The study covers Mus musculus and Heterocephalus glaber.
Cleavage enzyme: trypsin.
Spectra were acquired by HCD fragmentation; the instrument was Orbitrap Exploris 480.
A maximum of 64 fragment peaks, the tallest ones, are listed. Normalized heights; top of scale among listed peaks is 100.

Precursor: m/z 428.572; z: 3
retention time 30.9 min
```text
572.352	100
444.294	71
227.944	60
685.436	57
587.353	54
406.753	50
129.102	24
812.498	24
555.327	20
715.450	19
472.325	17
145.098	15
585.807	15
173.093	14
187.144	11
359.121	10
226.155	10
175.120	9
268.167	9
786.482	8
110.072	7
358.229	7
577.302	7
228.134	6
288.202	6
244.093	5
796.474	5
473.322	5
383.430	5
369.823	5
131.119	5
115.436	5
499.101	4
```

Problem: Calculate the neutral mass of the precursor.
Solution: With 1.00728 as the proton mass, (m/z − 1.00728) × 3 = 1282.694 Da.

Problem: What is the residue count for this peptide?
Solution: 11 amino acid residues.

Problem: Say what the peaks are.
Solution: 175.12 [y(1)]; 228.13 [b(2)]; 288.20 [y(2)]; 358.23 [y(6)++]; 359.12 [internal NED]; 406.75 [y(7)++]; 472.33 [y(4)]; 577.30 [y(10)-NH3++]; 585.81 [y(10)++]; 587.35 [y(5)]; 715.45 [y(6)]; 812.50 [y(7)]

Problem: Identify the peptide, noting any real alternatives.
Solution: INEDPKDALLR (99%)
Likely interfering peptide: ATIQGVLR, 2+, precursor 429.26. Ions: 173.09 [b(2)]; 444.29 [y(4)]; 572.35 [y(5)]; 685.44 [y(6)]; 786.48 [y(7)]